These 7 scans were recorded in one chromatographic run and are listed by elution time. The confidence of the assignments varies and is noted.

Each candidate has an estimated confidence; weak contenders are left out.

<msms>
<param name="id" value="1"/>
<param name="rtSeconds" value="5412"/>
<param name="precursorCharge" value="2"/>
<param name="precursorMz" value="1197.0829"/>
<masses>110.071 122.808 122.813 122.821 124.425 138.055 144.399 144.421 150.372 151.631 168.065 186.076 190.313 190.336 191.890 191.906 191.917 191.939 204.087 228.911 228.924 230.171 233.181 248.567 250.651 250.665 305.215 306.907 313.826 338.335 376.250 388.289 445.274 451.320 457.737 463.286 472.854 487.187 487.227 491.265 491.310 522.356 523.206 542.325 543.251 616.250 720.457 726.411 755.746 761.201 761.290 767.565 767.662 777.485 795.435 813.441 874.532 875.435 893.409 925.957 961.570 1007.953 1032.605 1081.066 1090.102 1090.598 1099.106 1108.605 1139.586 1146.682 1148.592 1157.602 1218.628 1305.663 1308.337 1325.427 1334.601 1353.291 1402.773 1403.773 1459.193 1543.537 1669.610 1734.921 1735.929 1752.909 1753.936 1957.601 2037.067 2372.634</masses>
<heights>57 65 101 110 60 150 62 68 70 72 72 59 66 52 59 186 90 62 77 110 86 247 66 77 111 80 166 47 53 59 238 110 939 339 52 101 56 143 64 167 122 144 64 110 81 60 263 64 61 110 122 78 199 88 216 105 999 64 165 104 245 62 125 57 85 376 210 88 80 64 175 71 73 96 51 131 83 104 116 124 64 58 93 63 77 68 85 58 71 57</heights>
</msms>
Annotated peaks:
874.53 → y6
445.27 → b2-H3PO4
451.32 → y1
720.46 → y4
961.57 → y7
376.25 → b1
305.22 → cleaved tag
893.41 → b6-H3PO4
522.36 → y2
1032.61 → y8
1403.77 → y11 isotope
1402.77 → y11
542.33 → b3-H3PO4
925.96 → y15^2+
777.49 → y5
1334.60 → b10-H3PO4
543.25 → b2
1752.91 → y15-H3PO4
726.41 → b5-H3PO4
First choice: [TMTpro]-AS[Phospho]PPSS[Phospho]PC[Carbamidomethyl]LASPGPTAK[TMTpro], strong, 95%
Precursor error: +4.9 ppm
Matched intensity: 40%
Stretches of unproven order: P3-S6, P7-L9, P14-T15

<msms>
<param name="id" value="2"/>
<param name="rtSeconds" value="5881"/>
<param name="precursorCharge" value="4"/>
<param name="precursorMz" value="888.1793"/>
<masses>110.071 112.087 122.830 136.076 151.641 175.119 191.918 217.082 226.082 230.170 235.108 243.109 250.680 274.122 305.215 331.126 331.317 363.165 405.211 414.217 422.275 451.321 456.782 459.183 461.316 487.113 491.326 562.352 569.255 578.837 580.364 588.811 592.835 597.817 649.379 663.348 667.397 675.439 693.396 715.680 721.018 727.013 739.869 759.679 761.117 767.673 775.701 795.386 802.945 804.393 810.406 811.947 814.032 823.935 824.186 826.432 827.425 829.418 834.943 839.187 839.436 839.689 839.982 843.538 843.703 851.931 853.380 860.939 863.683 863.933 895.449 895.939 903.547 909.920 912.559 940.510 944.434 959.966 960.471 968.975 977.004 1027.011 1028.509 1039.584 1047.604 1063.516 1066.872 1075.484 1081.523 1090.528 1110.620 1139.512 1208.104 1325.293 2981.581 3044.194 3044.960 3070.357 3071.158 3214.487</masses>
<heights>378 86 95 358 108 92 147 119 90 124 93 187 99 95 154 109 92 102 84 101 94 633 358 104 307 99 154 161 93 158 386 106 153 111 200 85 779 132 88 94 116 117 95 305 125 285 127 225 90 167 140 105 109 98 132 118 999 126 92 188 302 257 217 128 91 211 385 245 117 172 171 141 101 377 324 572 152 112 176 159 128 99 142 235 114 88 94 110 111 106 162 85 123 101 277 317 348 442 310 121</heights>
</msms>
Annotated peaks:
827.43 → y4
667.40 → y3
451.32 → y1
940.51 → y5
580.36 → y2
853.38 → b12^2+
909.92 → b13^2+
136.08 → imm Y
456.78 → b6-H3PO4^2+
912.56 → b6-H3PO4
461.32 → b1
860.94 → b13-H3PO4^2+
1039.58 → y6
649.38 → y3-H2O
243.11 → NQ internal
863.93 → precursor-H3PO4^4+ isotope
804.39 → b12-H3PO4^2+
1110.62 → y7
562.35 → y2-H2O
968.98 → b15-H3PO4^2+
305.22 → cleaved tag
944.43 → b14-H2O^2+
810.41 → y4-NH3
843.54 → b5
217.08 → SE internal
863.68 → precursor-H3PO4^4+
331.13 → SEN internal
588.81 → b8-H3PO4^2+
459.18 → SENQ internal
363.17 → QYA internal
414.22 → y4^2+
274.12 → IC[Carbamidomethyl] internal
739.87 → b11-H3PO4^2+
422.28 → b5^2+
235.11 → YA internal
112.09 → imm R-NH3
405.21 → y4-H2O^2+
First choice: [TMTpro]-RPVSVS[Phospho]PS[Phospho]SSQEISENQYAVIC[Carbamidomethyl]SEK[TMTpro], weak, 40%; else [TMTpro]-RPVSVS[Phospho]PSS[Phospho]SQEISENQYAVIC[Carbamidomethyl]SEK[TMTpro], very weak, 30%; else [TMTpro]-RPVSVS[Phospho]PSSS[Phospho]QEISENQYAVIC[Carbamidomethyl]SEK[TMTpro], very weak, 25%
The peaks do not settle the modification site.

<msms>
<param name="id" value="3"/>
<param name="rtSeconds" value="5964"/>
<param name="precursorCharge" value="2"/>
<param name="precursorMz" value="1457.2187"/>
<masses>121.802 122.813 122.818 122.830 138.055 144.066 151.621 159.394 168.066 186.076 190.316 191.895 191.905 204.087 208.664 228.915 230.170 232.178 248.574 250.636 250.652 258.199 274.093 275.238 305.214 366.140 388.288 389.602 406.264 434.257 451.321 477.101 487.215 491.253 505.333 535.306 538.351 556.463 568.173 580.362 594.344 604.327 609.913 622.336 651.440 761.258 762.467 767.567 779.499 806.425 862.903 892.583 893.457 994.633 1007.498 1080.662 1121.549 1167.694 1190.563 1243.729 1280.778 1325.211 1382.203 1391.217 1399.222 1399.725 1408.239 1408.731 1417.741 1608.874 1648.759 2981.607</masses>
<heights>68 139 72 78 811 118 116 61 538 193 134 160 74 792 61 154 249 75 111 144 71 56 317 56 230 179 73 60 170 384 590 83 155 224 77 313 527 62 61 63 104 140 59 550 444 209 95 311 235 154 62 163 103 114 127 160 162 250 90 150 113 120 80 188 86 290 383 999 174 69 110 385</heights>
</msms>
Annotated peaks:
1408.73 → precursor-H3PO4^2+ isotope
451.32 → y1
622.34 → b3
538.35 → y2
651.44 → y3
434.26 → b1
1408.24 → precursor-H3PO4^2+
535.31 → b2
1167.69 → y8
779.50 → y4
305.21 → cleaved tag
406.26 → a1
892.58 → y5
1121.55 → b8
1080.66 → y7
806.43 → b5
604.33 → b3-H2O
1007.50 → b7
1280.78 → y9
1648.76 → b13-H3PO4
594.34 → a3
893.46 → b6
762.47 → y4-NH3
1190.56 → b9-H3PO4
1608.87 → y12-NH3
First choice: [TMTpro]-ETSPSSNNS[Phospho]SEELSSTLQLSK[TMTpro], moderate, 65%; else [TMTpro]-ETSPSSNNSS[Phospho]EELSSTLQLSK[TMTpro], very weak, 35%
The peaks do not settle the modification site.

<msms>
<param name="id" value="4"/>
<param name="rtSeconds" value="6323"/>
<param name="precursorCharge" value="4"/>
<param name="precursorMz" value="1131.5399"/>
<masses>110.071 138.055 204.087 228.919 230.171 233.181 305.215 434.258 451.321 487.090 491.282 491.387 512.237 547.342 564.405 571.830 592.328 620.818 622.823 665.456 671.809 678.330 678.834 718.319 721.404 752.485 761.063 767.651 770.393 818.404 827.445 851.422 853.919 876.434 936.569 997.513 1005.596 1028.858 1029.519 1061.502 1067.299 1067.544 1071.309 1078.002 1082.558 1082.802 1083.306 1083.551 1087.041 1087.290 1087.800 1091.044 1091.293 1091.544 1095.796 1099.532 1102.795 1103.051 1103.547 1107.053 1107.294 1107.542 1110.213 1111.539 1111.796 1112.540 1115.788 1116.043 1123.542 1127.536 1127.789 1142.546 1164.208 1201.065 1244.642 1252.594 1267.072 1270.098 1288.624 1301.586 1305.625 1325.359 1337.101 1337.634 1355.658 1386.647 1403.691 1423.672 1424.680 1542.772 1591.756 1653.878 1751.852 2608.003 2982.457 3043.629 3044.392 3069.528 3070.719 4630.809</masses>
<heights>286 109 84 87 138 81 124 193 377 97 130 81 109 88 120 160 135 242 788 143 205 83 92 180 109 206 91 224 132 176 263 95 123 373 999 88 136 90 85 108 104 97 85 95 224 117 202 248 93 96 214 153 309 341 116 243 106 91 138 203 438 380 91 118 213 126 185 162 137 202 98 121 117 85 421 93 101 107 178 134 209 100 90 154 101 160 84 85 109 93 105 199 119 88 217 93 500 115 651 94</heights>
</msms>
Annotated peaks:
936.57 → y6
622.82 → b9-H3PO4^2+
1107.29 → precursor-H3PO4^4+ isotope
1244.64 → b9-H3PO4
1107.54 → precursor-H3PO4^4+ 2nd isotope
451.32 → y1
876.43 → y13^2+
1091.54 → y18^2+ isotope
110.07 → imm H
827.45 → y13-H3PO4^2+
620.82 → y8^2+
752.49 → y4
671.81 → b9^2+
1107.05 → precursor-H3PO4^4+
1653.88 → y13-H3PO4
434.26 → b1
818.40 → b12^2+
571.83 → y8-H3PO4^2+
1386.65 → b24^2+
1337.63 → y9-H2O
1091.04 → y18^2+
665.46 → y3
1005.60 → y7-H3PO4
1301.59 → b22^2+
770.39 → y11^2+
305.22 → cleaved tag
853.92 → b13^2+
564.41 → y2
1751.85 → y13
721.40 → y11-H3PO4^2+
512.24 → PDALD internal
1355.66 → y9
851.42 → b5
1078.00 → b17^2+
1252.59 → b22-H3PO4^2+
678.83 → y9^2+ isotope
1337.10 → b23^2+
547.34 → b2
678.33 → y9^2+
First choice: [TMTpro]-ELC[Carbamidomethyl]SGPARS[Phospho]PPVAM[Oxidation]ETASTGMAAVPDALDHS[Phospho]PSSTLK[TMTpro], strong, 85%; else [TMTpro]-ELC[Carbamidomethyl]SGPARS[Phospho]PPVAMETASTGM[Oxidation]AAVPDALDHS[Phospho]PSSTLK[TMTpro], very weak, 5%; else [TMTpro]-ELC[Carbamidomethyl]S[Phospho]GPARSPPVAM[Oxidation]ETASTGMAAVPDALDHS[Phospho]PSSTLK[TMTpro], very weak, 5%
The peaks do not settle the modification site.
Precursor error: +4.1 ppm
Matched intensity: 50%
Stretches of unproven order: C3-G5, P6-S9, P10-V12, M14-A17, S18-T19, G20-A22, P25-D26, A27-L28, H30-S31, P32-S33

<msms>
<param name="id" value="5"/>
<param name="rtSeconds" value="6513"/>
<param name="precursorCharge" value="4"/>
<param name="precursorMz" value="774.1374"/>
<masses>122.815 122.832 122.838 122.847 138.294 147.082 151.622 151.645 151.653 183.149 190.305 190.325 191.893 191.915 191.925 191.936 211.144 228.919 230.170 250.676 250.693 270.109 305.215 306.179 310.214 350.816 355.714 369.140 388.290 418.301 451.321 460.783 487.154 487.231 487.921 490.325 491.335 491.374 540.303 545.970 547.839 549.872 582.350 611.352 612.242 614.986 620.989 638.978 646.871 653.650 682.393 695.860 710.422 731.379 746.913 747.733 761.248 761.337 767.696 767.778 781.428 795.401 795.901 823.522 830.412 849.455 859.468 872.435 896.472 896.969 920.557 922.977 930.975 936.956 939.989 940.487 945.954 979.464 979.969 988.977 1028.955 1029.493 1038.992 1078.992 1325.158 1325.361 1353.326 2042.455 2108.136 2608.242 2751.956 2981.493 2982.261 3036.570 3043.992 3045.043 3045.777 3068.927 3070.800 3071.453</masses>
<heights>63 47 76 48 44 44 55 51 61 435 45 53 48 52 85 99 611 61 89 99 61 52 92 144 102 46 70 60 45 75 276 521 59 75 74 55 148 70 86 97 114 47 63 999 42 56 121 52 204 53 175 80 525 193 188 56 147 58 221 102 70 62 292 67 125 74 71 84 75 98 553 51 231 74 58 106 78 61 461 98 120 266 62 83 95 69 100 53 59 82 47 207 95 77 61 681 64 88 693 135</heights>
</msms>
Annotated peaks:
611.35 → y2
920.56 → y5
710.42 → y3
460.78 → y5^2+
795.90 → b8^2+
451.32 → y1
646.87 → b6-H3PO4^2+
731.38 → b7^2+
746.91 → b8-H3PO4^2+
682.39 → b7-H3PO4^2+
306.18 → y2^2+
830.41 → b9-H3PO4^2+
1028.96 → b12-H2O^2+
547.84 → b4^2+
310.21 → VPL internal
988.98 → b12-H3PO4^2+
305.22 → cleaved tag
1078.99 → b13-NH3^2+
695.86 → b6^2+
418.30 → b1
355.71 → y3^2+
582.35 → b5-H3PO4^2+
490.33 → b3^2+
First choice: [TMTpro]-LK[TMTpro]EDS[Phospho]EAES[Phospho]TESVPLVC[Carbamidomethyl]K[TMTpro], strong, 90%
Precursor error: -0.2 ppm
Matched intensity: 37%
Stretches of unproven order: K2-E3, S5-E6, S9-V13, P14-L15

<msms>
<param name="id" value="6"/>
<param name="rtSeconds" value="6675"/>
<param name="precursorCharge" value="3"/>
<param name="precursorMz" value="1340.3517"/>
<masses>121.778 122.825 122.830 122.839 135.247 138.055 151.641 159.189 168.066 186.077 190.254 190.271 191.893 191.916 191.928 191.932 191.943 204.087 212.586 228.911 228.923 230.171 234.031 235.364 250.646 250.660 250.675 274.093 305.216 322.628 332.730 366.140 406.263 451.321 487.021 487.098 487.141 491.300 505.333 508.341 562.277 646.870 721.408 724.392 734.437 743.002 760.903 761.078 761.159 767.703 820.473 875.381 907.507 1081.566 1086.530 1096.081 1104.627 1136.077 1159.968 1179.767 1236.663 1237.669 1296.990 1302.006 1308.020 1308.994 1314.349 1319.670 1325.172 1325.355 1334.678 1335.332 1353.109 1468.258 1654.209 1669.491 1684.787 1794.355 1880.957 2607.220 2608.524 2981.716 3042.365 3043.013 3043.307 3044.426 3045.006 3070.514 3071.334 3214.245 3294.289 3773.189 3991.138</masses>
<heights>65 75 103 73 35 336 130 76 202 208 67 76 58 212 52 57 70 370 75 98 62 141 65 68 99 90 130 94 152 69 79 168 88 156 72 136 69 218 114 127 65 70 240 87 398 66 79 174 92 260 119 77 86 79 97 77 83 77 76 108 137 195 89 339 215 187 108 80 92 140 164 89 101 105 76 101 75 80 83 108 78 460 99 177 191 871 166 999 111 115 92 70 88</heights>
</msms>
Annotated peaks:
734.44 → y4
721.41 → b4
1237.67 → b9 isotope
1334.68 → precursor-NH3^3+
451.32 → y1
305.22 → cleaved tag
1236.66 → b9
508.34 → y2
820.47 → b5
505.33 → b2
406.26 → b1
907.51 → b6
1096.08 → b19^2+
First choice: [TMTpro]-TVTDVSTIDGNAAELVSGRPLSDTTEPSS[Phospho]PEGK[TMTpro], weak, 60%; else [TMTpro]-TVTDVSTIDGNAAELVSGRPLSDTTEPS[Phospho]SPEGK[TMTpro], very weak, 20%; else [TMTpro]-TVTDVSTIDGNAAELVSGRPLS[Phospho]DTTEPSSPEGK[TMTpro], very weak, 5%
The peaks do not settle the modification site.

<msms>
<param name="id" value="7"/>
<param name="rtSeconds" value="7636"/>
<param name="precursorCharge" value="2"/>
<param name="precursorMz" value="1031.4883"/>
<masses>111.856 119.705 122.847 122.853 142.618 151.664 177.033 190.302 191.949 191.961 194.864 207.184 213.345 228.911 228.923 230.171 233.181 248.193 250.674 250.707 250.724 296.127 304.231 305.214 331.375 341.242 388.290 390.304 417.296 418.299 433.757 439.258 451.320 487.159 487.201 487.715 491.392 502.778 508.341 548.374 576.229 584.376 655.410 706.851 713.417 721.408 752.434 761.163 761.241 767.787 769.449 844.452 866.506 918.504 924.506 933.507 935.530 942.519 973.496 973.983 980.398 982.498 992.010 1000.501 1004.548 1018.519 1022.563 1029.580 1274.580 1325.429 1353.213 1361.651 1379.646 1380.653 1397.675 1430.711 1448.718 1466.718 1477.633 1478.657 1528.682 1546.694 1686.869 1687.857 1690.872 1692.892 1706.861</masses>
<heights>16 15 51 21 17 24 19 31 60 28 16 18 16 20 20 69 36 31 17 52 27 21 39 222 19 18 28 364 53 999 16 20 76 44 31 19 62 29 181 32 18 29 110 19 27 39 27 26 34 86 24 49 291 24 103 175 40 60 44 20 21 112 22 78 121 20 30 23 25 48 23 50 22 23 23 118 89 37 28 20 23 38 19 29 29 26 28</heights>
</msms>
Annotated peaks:
418.30 → b1
390.30 → a1
866.51 → y5
305.21 → cleaved tag
508.34 → y2
982.50 → precursor-H3PO4^2+
655.41 → y3
451.32 → y1
844.45 → b5-H3PO4
935.53 → y6-H3PO4
1546.69 → y11-H3PO4
1022.56 → y7-H3PO4
584.38 → b3-H3PO4
713.42 → b4-H3PO4
752.43 → y4-NH3
769.45 → y4
First choice: [TMTpro]-IPS[Phospho]EMSS[Phospho]PNFGK[TMTpro], strong, 95%
Precursor error: +3.9 ppm
Matched intensity: 50%
Stretches of unproven order: P2-S7

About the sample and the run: The sample was sourced from Mus musculus. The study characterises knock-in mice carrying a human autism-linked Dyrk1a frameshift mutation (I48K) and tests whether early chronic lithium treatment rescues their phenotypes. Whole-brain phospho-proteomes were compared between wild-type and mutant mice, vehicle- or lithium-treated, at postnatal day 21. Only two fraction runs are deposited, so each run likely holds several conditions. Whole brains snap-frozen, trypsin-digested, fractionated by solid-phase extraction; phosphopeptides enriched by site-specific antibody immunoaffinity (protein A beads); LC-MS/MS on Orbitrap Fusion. Protease for the digest: trypsin. Measured on Orbitrap Fusion (HCD).